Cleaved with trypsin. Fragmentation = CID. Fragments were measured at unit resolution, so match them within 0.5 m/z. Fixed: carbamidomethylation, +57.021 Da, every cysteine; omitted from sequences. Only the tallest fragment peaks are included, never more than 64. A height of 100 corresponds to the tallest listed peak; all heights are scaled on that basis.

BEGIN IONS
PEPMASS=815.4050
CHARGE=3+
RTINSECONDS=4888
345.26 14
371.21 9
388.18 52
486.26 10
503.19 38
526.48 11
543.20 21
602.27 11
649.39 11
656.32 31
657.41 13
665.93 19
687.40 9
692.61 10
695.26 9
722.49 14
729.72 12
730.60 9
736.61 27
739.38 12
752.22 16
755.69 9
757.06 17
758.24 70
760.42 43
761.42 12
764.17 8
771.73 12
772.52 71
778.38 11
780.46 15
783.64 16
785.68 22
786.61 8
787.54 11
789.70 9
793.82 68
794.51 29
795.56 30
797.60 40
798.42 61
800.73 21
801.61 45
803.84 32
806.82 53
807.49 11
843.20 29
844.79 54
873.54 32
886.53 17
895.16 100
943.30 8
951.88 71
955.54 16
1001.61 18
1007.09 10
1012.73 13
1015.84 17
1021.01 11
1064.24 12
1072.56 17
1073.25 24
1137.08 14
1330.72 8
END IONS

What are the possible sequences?
1) [Carbamyl]-EQNQLTSESNRLQIDQIQEK	good

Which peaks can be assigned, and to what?
760.42 → y6
873.54 → y7
1001.61 → y8
736.61 → y12 2+
844.79 → y14 2+
895.16 → y15 2+
951.88 → y16 2+
1015.84 → y17 2+
1072.56 → y18 2+
1137.08 → y19 2+
758.24 → y19 3+
543.20 → b4
656.32 → b5
1330.72 → b11
665.93 → b11 2+
722.49 → b12 2+
843.20 → b14 2+
1021.01 → b17 2+
739.38 → b6-H2O
955.54 → b16-H2O 2+ or b8-H2O
657.41 → b5 M+1
761.42 → y6 M+1

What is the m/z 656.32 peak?
The peak at m/z 656.32 is the ion b5, which here means the first 5 residues (EQNQL), charge 1+.

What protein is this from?
Putative efflux system component YknX (yknX, O31710), residues 104 to 123.

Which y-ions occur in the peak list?
y6, y7, y8, y12, y14, y15, y16, y17, y18 and y19.